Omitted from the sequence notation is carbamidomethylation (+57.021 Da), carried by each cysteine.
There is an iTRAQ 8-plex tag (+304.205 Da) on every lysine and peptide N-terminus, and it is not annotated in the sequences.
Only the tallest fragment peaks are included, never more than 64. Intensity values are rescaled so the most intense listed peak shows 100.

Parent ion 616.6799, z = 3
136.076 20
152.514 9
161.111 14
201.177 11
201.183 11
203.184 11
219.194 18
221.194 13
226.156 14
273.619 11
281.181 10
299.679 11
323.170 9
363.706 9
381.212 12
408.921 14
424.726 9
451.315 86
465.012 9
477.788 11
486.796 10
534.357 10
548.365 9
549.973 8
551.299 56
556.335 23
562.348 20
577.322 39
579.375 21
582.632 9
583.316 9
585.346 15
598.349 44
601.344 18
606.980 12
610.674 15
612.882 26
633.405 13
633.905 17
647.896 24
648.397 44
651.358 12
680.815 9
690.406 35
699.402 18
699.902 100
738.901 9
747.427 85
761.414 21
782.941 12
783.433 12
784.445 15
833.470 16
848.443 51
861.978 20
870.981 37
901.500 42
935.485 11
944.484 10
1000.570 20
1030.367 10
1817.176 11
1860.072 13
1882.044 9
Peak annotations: 451.315: y1 +K, 598.349: y2 +M(+15.99), 299.679: y2^2, 761.414: y3 +Y, 381.212: y3^2, 848.443: y4 +S, 424.726: y4^2, 551.299: y7^2 +PGV, 577.322: b3 +SGQ, 690.406: b4 +L, 747.427: b5 +G, 901.500: b7 +PG, 1000.570: b8 +V, 534.357: y2-CH4SO, 784.445: y4-CH4SO, 610.674: p-H2O^3, 136.076: imm Y
Possible peptides:
#1 SGQLGPGVSYM(+15.99)K (confident, 99%)
Chemical formula: C67[13C]14H134N20[15N]2O24S
Mass error: +5.7 ppm
Intensity explained: 43%

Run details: Sample from Phaeodactylum tricornutum. Sample details: material: cells; fraction: fraction 1. Data acquired on LTQ Orbitrap Velos.